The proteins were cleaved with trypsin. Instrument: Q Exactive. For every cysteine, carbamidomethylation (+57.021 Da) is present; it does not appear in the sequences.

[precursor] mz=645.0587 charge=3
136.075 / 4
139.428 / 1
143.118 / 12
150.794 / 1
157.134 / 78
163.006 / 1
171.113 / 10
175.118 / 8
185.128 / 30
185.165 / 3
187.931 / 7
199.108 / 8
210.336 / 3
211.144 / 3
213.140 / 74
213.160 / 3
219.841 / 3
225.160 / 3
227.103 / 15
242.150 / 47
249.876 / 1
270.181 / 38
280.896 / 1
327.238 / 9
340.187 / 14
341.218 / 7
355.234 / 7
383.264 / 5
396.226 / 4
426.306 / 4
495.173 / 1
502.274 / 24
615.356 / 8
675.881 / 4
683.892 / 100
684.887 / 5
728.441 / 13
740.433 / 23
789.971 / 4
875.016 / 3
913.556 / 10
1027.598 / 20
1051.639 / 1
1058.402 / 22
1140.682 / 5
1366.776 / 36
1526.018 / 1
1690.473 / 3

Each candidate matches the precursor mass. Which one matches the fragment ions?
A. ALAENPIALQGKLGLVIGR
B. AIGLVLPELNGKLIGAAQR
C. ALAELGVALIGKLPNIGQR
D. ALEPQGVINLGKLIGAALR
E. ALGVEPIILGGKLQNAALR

B, namely AIGLVLPELNGKLIGAAQR. Matched b and y ions: 3 for A, 15 for B, 3 for C, 3 for D and 8 for E.

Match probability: 0.99
Assignments:
* 175.118 = y1
* 502.274 = y5
* 615.356 = y6
* 728.441 = y7
* 913.556 = y9
* 1027.598 = y10
* 1140.682 = y11
* 1366.776 = y13
* 683.892 = y13++
* 740.433 = y14++
* 789.971 = y15++
* 875.016 = y17++
* 185.128 = b2
* 242.150 = b3
* 355.234 = b4
* 157.134 = a2
* 327.238 = a4
* 143.118 = internal IG-CO
* 171.113 = internal IG
* 185.165 = internal LV-CO
* 199.108 = internal PE-CO
* 211.144 = internal LP
* 213.160 = internal LV
* 227.103 = internal PE
* 270.181 = internal GLV
* 340.187 = internal LPE
* 383.264 = internal IGLV